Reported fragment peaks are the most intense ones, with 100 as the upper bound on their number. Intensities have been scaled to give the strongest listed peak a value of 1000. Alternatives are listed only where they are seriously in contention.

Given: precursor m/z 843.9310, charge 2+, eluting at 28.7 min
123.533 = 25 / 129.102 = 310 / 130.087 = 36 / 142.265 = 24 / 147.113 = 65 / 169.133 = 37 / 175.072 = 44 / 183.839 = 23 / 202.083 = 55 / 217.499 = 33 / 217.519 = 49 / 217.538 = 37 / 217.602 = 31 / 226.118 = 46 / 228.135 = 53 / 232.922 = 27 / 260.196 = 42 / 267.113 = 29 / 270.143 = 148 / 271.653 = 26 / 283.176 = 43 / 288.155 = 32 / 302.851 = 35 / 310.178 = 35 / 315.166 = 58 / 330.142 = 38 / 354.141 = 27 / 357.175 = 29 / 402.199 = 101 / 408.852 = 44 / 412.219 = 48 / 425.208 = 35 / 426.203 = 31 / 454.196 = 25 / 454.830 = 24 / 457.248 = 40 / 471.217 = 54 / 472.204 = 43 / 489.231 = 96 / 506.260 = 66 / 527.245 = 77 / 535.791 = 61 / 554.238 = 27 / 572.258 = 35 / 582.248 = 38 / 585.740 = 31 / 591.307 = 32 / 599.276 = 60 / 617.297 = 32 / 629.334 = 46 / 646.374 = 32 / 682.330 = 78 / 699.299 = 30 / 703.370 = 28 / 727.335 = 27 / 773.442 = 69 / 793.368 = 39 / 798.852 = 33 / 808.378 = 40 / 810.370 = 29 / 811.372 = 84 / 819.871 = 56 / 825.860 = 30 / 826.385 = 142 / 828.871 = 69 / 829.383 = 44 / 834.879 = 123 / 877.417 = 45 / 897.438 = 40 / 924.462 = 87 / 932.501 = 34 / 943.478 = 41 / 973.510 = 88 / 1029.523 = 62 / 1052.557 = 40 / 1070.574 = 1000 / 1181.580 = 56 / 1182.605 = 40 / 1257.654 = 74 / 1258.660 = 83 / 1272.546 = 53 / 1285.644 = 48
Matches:
1. SSLNSQPPTEEKEIK | 99%
Calculated mass: 1685.8472 Da
Mass error: +0.1 ppm
Cleavages seen: 9 of 14
Protein match: E3 ubiquitin-protein ligase MYCBP2 (Mycbp2, Q7TPH6)
Location: 3142-3156
Observed mass: 1685.847 Da
Order taken from the database: P8-E10, E11-E13
What each peak is: 129.102 = y_1-H2O; 130.087 = y_1-NH3; 147.113 = y_1; 175.072 = b_2; 202.083 = internal-NS; 226.118 = internal-QP; 228.135 = internal-LN; 260.196 = y_2; 270.143 = b_3-H2O; 288.155 = b_3; 315.166 = internal-SLN; 330.142 = internal-NSQ; 402.199 = b_4; 471.217 = b_5-H2O; 472.204 = b_5-NH3; 489.231 = b_5; 535.791 = y_9 2+; 591.307 = y_10-NH3 2+; 599.276 = b_6-H2O; 617.297 = b_6; 646.374 = y_5; 973.510 = y_8; 1052.557 = y_9-H2O; 1070.574 = y_9

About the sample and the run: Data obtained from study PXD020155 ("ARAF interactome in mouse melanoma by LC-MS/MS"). The analysed material came from Mus musculus. Sample conditions: strain: NRAS-mutated mouse melanoma cells; material: cultured melanoma cells; medium: HAM F-12 with 10% fetal bovine serum; extract: anti-ARAF immunoprecipitation, on-bead tryptic digest. Protease: trypsin. The spectra come from Q Exactive HF-X, and fragmentation was by HCD.